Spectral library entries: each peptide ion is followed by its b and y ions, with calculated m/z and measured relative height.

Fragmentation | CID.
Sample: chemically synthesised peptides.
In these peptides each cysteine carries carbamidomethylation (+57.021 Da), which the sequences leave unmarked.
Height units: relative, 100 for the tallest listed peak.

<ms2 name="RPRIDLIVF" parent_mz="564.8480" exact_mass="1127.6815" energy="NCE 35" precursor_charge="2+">
<peaks>
  <peak MZ="166.086" y="1" annotation="y1"/>
  <peak MZ="254.161" y="6" annotation="b2"/>
  <peak MZ="262.177" y="1" annotation="b4++"/>
  <peak MZ="265.155" y="8" annotation="y2"/>
  <peak MZ="319.690" y="100" annotation="b5++"/>
  <peak MZ="376.232" y="30" annotation="b6++"/>
  <peak MZ="378.239" y="1" annotation="y3"/>
  <peak MZ="410.262" y="5" annotation="b3"/>
  <peak MZ="432.774" y="72" annotation="b7++"/>
  <peak MZ="482.309" y="90" annotation="b8++"/>
  <peak MZ="486.797" y="1" annotation="y8++"/>
  <peak MZ="491.323" y="41" annotation="y4"/>
  <peak MZ="523.346" y="1" annotation="b4"/>
  <peak MZ="606.350" y="1" annotation="y5"/>
  <peak MZ="638.373" y="13" annotation="b5"/>
  <peak MZ="719.434" y="1" annotation="y6"/>
  <peak MZ="751.457" y="2" annotation="b6"/>
  <peak MZ="864.541" y="5" annotation="b7"/>
  <peak MZ="875.535" y="6" annotation="y7"/>
  <peak MZ="963.610" y="2" annotation="b8"/>
  <peak MZ="972.588" y="6" annotation="y8"/>
</peaks>
</ms2>

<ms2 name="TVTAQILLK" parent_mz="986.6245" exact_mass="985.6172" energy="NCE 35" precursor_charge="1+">
<peaks>
  <peak MZ="302.171" y="5" annotation="b3"/>
  <peak MZ="373.208" y="37" annotation="b4"/>
  <peak MZ="373.281" y="37" annotation="y3"/>
  <peak MZ="486.365" y="67" annotation="y4"/>
  <peak MZ="501.267" y="26" annotation="b5"/>
  <peak MZ="614.351" y="100" annotation="b6"/>
  <peak MZ="614.424" y="100" annotation="y5"/>
  <peak MZ="685.461" y="35" annotation="y6"/>
  <peak MZ="727.435" y="74" annotation="b7"/>
  <peak MZ="786.508" y="78" annotation="y7"/>
  <peak MZ="840.519" y="45" annotation="b8"/>
  <peak MZ="885.577" y="3" annotation="y8"/>
</peaks>
</ms2>

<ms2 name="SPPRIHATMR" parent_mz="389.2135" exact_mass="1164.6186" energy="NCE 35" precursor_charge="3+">
<peaks>
  <peak MZ="175.119" y="2" annotation="y1"/>
  <peak MZ="185.092" y="5" annotation="b2"/>
  <peak MZ="204.107" y="1" annotation="y3++"/>
  <peak MZ="219.627" y="1" annotation="b4++"/>
  <peak MZ="239.626" y="1" annotation="y4++"/>
  <peak MZ="276.169" y="1" annotation="b5++"/>
  <peak MZ="282.145" y="1" annotation="b3"/>
  <peak MZ="306.159" y="1" annotation="y2"/>
  <peak MZ="308.155" y="1" annotation="y5++"/>
  <peak MZ="344.698" y="6" annotation="b6++"/>
  <peak MZ="364.697" y="2" annotation="y6++"/>
  <peak MZ="380.217" y="15" annotation="b7++"/>
  <peak MZ="407.207" y="3" annotation="y3"/>
  <peak MZ="430.741" y="1" annotation="b8++"/>
  <peak MZ="438.246" y="1" annotation="b4"/>
  <peak MZ="442.748" y="2" annotation="y7++"/>
  <peak MZ="478.244" y="5" annotation="y4"/>
  <peak MZ="491.274" y="100" annotation="y8++"/>
  <peak MZ="496.261" y="1" annotation="b9++"/>
  <peak MZ="539.801" y="3" annotation="y9++"/>
  <peak MZ="551.330" y="1" annotation="b5"/>
  <peak MZ="615.303" y="1" annotation="y5"/>
  <peak MZ="688.389" y="1" annotation="b6"/>
  <peak MZ="728.387" y="1" annotation="y6"/>
</peaks>
</ms2>

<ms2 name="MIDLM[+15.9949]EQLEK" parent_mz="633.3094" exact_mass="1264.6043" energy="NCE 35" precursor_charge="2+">
<peaks>
  <peak MZ="245.132" y="15" annotation="b2"/>
  <peak MZ="276.155" y="4" annotation="y2"/>
  <peak MZ="360.159" y="15" annotation="b3"/>
  <peak MZ="389.239" y="8" annotation="y3"/>
  <peak MZ="397.192" y="1" annotation="y6++"/>
  <peak MZ="453.734" y="1" annotation="y7++"/>
  <peak MZ="473.243" y="4" annotation="b4"/>
  <peak MZ="511.247" y="6" annotation="y8++"/>
  <peak MZ="517.298" y="7" annotation="y4"/>
  <peak MZ="567.789" y="10" annotation="y9++"/>
  <peak MZ="620.278" y="6" annotation="b5"/>
  <peak MZ="646.341" y="14" annotation="y5"/>
  <peak MZ="749.321" y="5" annotation="b6"/>
  <peak MZ="793.376" y="19" annotation="y6"/>
  <peak MZ="877.379" y="7" annotation="b7"/>
  <peak MZ="906.460" y="16" annotation="y7"/>
  <peak MZ="990.463" y="9" annotation="b8"/>
  <peak MZ="1021.487" y="100" annotation="y8"/>
  <peak MZ="1119.506" y="12" annotation="b9"/>
  <peak MZ="1134.571" y="5" annotation="y9"/>
</peaks>
</ms2>

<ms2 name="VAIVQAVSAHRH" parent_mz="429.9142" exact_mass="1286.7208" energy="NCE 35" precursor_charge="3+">
<peaks>
  <peak MZ="156.077" y="1" annotation="y1"/>
  <peak MZ="171.113" y="8" annotation="b2"/>
  <peak MZ="225.122" y="1" annotation="y3++"/>
  <peak MZ="260.641" y="1" annotation="y4++"/>
  <peak MZ="284.197" y="3" annotation="b3"/>
  <peak MZ="304.157" y="1" annotation="y5++"/>
  <peak MZ="312.178" y="1" annotation="y2"/>
  <peak MZ="353.691" y="1" annotation="y6++"/>
  <peak MZ="383.265" y="1" annotation="b4"/>
  <peak MZ="389.209" y="2" annotation="y7++"/>
  <peak MZ="449.237" y="1" annotation="y3"/>
  <peak MZ="453.239" y="9" annotation="y8++"/>
  <peak MZ="488.782" y="1" annotation="b10++"/>
  <peak MZ="502.773" y="19" annotation="y9++"/>
  <peak MZ="511.324" y="1" annotation="b5"/>
  <peak MZ="520.274" y="1" annotation="y4"/>
  <peak MZ="559.315" y="100" annotation="y10++"/>
  <peak MZ="566.833" y="1" annotation="b11++"/>
  <peak MZ="582.361" y="1" annotation="b6"/>
  <peak MZ="594.833" y="13" annotation="y11++"/>
  <peak MZ="607.306" y="1" annotation="y5"/>
  <peak MZ="681.429" y="1" annotation="b7"/>
  <peak MZ="706.374" y="1" annotation="y6"/>
  <peak MZ="768.461" y="1" annotation="b8"/>
  <peak MZ="777.411" y="1" annotation="y7"/>
  <peak MZ="905.470" y="1" annotation="y8"/>
</peaks>
</ms2>